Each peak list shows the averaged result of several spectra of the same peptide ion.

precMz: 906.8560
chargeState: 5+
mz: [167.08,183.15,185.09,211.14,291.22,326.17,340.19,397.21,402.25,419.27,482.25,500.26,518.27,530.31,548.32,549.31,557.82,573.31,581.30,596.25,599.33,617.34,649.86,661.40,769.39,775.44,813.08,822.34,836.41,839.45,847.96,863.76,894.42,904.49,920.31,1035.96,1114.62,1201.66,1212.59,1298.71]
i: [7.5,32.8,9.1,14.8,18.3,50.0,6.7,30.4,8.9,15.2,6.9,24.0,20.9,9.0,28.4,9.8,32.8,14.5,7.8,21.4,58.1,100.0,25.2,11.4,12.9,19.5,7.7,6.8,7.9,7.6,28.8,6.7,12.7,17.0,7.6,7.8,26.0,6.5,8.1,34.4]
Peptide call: (+144.10)-GQSTVPPC(+57.02)TAS(+79.97)PEPVK(+144.10)AAEQMSTLPIDAPSPLENLEQK(+144.10)
ID confidence: 70%
Competing matches: (+144.10)-GQSTVPPC(+57.02)TASPEPVK(+144.10)AAEQMS(+79.97)TLPIDAPSPLENLEQK(+144.10) (5%); (+144.10)-GQSTVPPC(+57.02)T(+79.97)ASPEPVK(+144.10)AAEQMSTLPIDAPSPLENLEQK(+144.10) (5%)
Protein's organism: Mus musculus
Explained peaks, taking the likeliest candidate: y1 +K(+144.10) at 291.22; y2 +Q at 419.27; y3 +E at 548.32; y4 +L at 661.40; y5 +N at 775.44; y6 +E at 904.49; y8 +PL at 1114.62; y8^2 at 557.82; y9 +S at 1201.66; y10 +P at 1298.71; y10^2 at 649.86; y14^2 at 847.96; b4 at 518.27; b5 +V at 617.34; y2-NH3 at 402.25; y3-H2O at 530.31; y14-NH3^2 at 839.45; b4-H2O at 500.26; b5-H2O at 599.33; b11-H3PO4 at 1212.59; internal PS-H2O at 167.08; internal LP-CO at 183.15; internal PS at 185.09; internal LP at 211.14; internal EPV at 326.17; internal PLE at 340.19; internal PIDA at 397.21; internal PIDAPS at 581.30; y3+i at 549.31

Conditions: The sample is from Mus musculus. How were the ions fragmented? By HCD.